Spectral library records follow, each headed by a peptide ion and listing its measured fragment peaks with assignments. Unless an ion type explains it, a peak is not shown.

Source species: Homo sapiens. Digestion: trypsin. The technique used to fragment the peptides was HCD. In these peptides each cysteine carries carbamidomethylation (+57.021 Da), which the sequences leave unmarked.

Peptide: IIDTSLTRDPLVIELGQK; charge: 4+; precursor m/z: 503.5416
102.055: 48.2 (imm E)
129.102: 34.3 (y1-H2O)
130.086: 16.2 (y1-NH3)
147.112: 32.3 (y1)
173.128: 15.6 (int(SL-CO))
183.149: 20.3 (int(PL-CO))
186.087: 15.1 (int(GQ))
199.180: 80.9 (a2)
201.122: 19.4 (int(SL))
211.143: 8.4 (int(PL))
215.138: 22.0 (int(LT))
217.080: 16.0 (int(DT))
227.174: 36.7 (b2)
229.118: 8.0 (int(ID))
243.134: 29.2 (int(IE))
258.143: 24.8 (y2-NH3)
275.171: 9.3 (y2)
299.170: 20.3 (int(LGQ))
332.191: 64.2 (y3)
342.199: 17.8 (b3)
344.202: 23.5 (y6++)
445.276: 67.8 (y4)
508.273: 24.7 (b9++)
556.305: 26.2 (y5-H2O)
556.797: 22.2 (b10++)
574.319: 100.0 (y5)
687.399: 80.5 (y6)
786.464: 20.6 (y7)
884.475: 9.7 (y16-NH3++)
1015.540: 28.7 (b9)
1112.580: 16.7 (b10)
1225.672: 30.8 (b11)
Confidence: 99%

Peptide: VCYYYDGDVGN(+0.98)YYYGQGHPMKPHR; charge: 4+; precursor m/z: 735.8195
251.102: 35.7 (int(YD-CO))
260.106: 46.4 (b2)
279.098: 15.2 (int(YD))
288.081: 14.6 (int(DGD))
299.138: 34.9 (int(YY-CO))
327.133: 21.4 (int(YY))
409.230: 54.0 (y3)
423.168: 44.8 (b3)
451.143: 15.3 (int(YDGD))
487.162: 13.2 (int(CYY))
558.233: 6.7 (a4)
572.794: 39.2 (y10++)
586.228: 29.1 (b4)
654.324: 62.6 (y11++)
727.341: 27.5 (y12-NH3++)
749.296: 15.8 (b5)
765.417: 98.2 (y6)
817.391: 39.5 (y13++)
874.900: 29.4 (y14++)
902.476: 14.1 (y7)
903.411: 100.0 (y15++)
959.491: 22.5 (y8)
1018.366: 6.6 (b8-H2O)
1036.366: 35.8 (b8)
1144.586: 26.6 (y10)
Confidence: 99%